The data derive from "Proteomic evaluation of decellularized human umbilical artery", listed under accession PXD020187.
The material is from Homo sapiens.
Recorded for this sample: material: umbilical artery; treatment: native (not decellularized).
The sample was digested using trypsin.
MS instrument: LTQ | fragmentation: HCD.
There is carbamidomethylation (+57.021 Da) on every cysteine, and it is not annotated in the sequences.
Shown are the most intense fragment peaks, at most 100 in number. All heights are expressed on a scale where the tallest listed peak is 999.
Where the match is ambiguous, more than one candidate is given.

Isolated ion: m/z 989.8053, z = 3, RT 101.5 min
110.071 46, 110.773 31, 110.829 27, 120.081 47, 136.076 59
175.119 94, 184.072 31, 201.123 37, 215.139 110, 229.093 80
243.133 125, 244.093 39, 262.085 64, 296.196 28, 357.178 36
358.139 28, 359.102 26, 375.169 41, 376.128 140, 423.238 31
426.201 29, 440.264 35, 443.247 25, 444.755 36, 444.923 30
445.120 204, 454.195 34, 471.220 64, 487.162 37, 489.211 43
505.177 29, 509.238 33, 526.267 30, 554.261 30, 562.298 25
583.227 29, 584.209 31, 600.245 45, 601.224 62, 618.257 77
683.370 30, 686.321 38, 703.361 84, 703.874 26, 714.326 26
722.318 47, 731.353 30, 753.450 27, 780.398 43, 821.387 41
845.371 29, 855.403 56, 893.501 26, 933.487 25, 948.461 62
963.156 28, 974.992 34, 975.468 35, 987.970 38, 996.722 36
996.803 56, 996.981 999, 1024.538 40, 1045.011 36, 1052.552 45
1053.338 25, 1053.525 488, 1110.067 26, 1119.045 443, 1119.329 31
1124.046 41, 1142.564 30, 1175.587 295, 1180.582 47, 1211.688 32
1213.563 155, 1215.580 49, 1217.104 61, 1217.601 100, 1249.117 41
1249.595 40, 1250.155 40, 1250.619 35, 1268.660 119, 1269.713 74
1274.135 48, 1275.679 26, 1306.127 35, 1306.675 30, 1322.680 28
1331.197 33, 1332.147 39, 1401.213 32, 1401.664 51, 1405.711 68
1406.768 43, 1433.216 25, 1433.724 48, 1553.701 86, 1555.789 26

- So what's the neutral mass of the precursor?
  (m/z − 1.00728) × 3 = 2966.394 Da.

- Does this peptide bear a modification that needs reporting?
  Affirmative: oxidation on M5.

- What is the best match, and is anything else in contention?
  * LENNM[Oxidation]LMLPSVRPQDAGTYVCTATNR, 0.99

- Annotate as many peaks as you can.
  136.076 = imm Y | 175.119 = y1 | 215.139 = a2 | 229.093 = int NN | 243.133 = b2 | 244.093 = int EN | 262.085 = int NM[Oxidation] | 357.178 = b3 | 358.139 = int ENN | 375.169 = int NM[Oxidation]L | 376.128 = int NNM[Oxidation] | 440.264 = int PSVR | 454.195 = b4-NH3 | 471.220 = b4 | 489.211 = int NNM[Oxidation]L | 554.261 = b5-CH4SO | 562.298 = y5 | 600.245 = b5-H2O | 601.224 = b5-NH3 | 618.257 = b5 | 722.318 = y6 | 821.387 = y7 | 855.403 = y15 2+ | 948.461 = y17 2+ | 975.468 = b8 | 987.970 = y18-H2O 2+ | 996.981 = y18 2+ | 1045.011 = y19-NH3 2+ | 1053.525 = y19 2+ | 1119.045 = y20 2+ | 1175.587 = y21 2+ | 1213.563 = y11 | 1217.104 = y22-CH4SO 2+ | 1217.601 = y22-CH4SO 2+ isotope | 1249.117 = y22 2+ | 1274.135 = y23-CH4SO 2+ | 1306.127 = y23 2+ | 1553.701 = y14

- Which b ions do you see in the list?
  b2, b3, b4, b5 and b8.

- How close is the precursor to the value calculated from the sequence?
  The theoretical value, m/z 989.8089, yields a relative error of -3.6 ppm.